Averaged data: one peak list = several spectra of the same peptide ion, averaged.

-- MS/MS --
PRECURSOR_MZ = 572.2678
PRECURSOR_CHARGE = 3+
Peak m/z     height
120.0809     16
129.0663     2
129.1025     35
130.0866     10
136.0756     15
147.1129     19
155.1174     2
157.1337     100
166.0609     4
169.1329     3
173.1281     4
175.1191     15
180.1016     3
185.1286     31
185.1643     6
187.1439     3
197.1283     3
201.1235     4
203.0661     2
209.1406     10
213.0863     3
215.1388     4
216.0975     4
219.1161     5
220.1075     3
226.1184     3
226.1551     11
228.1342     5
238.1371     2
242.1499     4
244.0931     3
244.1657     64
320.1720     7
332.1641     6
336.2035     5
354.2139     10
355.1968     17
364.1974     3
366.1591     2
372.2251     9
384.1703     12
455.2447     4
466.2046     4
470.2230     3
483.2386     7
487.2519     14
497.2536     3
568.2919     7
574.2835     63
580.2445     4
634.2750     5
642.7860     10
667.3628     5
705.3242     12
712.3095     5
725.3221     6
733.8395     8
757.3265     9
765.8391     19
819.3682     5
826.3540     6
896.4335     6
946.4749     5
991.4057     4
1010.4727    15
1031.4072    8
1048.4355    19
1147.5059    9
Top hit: ALM[Oxidation]VHVGGDNMSDQPK, probability 99%
Monoisotopic mass: 1713.7814 Da
Matched intensity: 78%
Protein's organism: Escherichia coli
Order taken from the database: A1-L2, G7-D9
Assignments:
mz,ion
147.1129,y1
244.1657,y2
372.2251,y3
487.2519,y4
574.2835,y5
705.3242,y6
819.3682,y7
1048.4355,y10
1147.5059,y11
642.7860,y12 2+
765.8391,y14 2+
185.1286,b2
332.1641,b3
568.2919,b5
667.3628,b6
896.4335,b9
1010.4727,b10
129.1025,y1-H2O
130.0866,y1-NH3
226.1551,y2-H2O
354.2139,y3-H2O
355.1968,y3-NH3
470.2230,y4-NH3
1031.4072,y10-NH3
634.2750,y12-NH3 2+
733.8395,y14-CH4SO 2+
757.3265,y14-NH3 2+
946.4749,b10-CH4SO
157.1337,a2
203.0661,int SD
216.0975,int DQ-CO
226.1184,int QP
244.0931,int DQ
336.2035,int VHV
384.1703,int M[Oxidation]VH
483.2386,int M[Oxidation]VHV
497.2536,int LM[Oxidation]VH

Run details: Origin (species): Escherichia coli. Note that fragmentation was by HCD.